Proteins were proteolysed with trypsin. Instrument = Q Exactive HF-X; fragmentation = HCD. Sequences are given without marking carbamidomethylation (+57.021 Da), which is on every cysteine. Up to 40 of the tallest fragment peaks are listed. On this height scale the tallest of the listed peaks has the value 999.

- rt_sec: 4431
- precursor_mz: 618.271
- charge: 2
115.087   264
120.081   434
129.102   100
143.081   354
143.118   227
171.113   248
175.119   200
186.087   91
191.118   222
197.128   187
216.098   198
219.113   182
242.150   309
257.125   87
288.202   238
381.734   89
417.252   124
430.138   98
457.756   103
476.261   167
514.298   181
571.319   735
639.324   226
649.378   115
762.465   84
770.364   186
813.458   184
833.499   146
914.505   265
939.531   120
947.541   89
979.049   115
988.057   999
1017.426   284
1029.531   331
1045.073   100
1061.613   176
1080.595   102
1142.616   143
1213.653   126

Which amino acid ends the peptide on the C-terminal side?
It is arginine (R).

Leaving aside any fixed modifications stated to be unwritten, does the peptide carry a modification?
No.

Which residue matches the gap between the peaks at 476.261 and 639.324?
The two peaks differ by 163.063; this matches tyrosine (Y), residue mass 163.063.

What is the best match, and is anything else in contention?
FASCMYGPFR
Confidence in the match: confident

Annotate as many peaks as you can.
immonium F: 120.081
y1: 175.119
a2: 191.118
b2: 219.113
y4: 476.261
y5: 639.324
y6: 770.364
y8: 1017.426

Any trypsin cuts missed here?
Zero.

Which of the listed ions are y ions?
y1, y4, y5, y6 and y8.